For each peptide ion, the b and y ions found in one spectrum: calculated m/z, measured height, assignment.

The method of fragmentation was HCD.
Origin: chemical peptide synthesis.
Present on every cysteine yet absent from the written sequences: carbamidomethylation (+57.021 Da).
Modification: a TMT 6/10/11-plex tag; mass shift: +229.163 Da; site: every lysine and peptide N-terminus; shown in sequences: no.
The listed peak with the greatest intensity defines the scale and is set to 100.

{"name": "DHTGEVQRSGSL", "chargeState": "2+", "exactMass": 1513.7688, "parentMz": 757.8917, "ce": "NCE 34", "peak_mz": [1170.5862,1033.5272,996.4948,932.4796,868.4362,769.3678,746.4155,692.3444,640.3252,585.7968,583.3038,576.8016,498.7510,482.2561,345.1971,324.1772,219.1339,110.0706], "rel": [77,30,11,31,16,37,24,26,13,13,14,33,12,30,100,6,8,7], "ann": ["y11+","y10+","b7+","y9+","b6+","b5+","y7+","b11++","b4+","y11++","b3+","b8++","b7++","b2+","b1+","y6++","y2+","imm H"]}

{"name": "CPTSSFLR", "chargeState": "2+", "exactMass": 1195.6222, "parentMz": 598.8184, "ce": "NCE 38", "peak_mz": [1022.5178,909.4338,807.4359,762.3654,710.3832,675.3333,609.3355,588.3013,522.3035,435.2714,390.2009,288.2030,175.1190], "rel": [15,27,82,43,5,15,6,7,5,4,76,6,100], "ann": ["b7+","b6+","y7+","b5+","y6+","b4+","y5+","b3+","y4+","y3+","b1+","y2+","y1+"]}

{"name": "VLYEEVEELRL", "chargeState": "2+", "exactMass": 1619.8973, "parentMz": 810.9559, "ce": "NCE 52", "peak_mz": [1179.5892,962.5396,863.4712,758.4407,734.4286,605.3860,530.3297,442.3227,401.2871,329.2386,288.2030,132.1019], "rel": [2,2,17,1,24,22,3,53,16,100,75,2], "ann": ["y9+","b6+","b5+","y6+","b4+","b3+","y4+","b2+","y3+","b1+","y2+","y1+"]}

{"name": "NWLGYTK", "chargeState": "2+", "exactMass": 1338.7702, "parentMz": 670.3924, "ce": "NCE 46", "peak_mz": [996.5716,863.4613,810.4922,700.3979,697.4082,643.3765,640.3867,530.2924,477.3234,376.2757,344.2131], "rel": [1,1,4,8,10,6,4,25,14,22,100], "ann": ["y6+","b5+","y5+","b4+","y4+","b3+","y3+","b2+","y2+","y1+","b1+"]}

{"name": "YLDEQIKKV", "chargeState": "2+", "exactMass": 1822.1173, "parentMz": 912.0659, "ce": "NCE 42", "peak_mz": [1430.8983,1348.7877,1317.8142,1202.7872,1073.7446,991.5298,945.6861,878.4457,853.5264,832.6021,750.3871,715.9528,674.8975,621.3445,601.8973,506.3176,475.3441,393.2336], "rel": [8,9,8,18,6,22,15,70,10,39,32,6,8,100,13,29,36,92], "ann": ["y8+","b7+","y7+","y6+","y5+","b6+","y4+","b5+","b8++","y3+","b4+","y8++","b7++","b3+","y6++","b2+","y2+","b1+"]}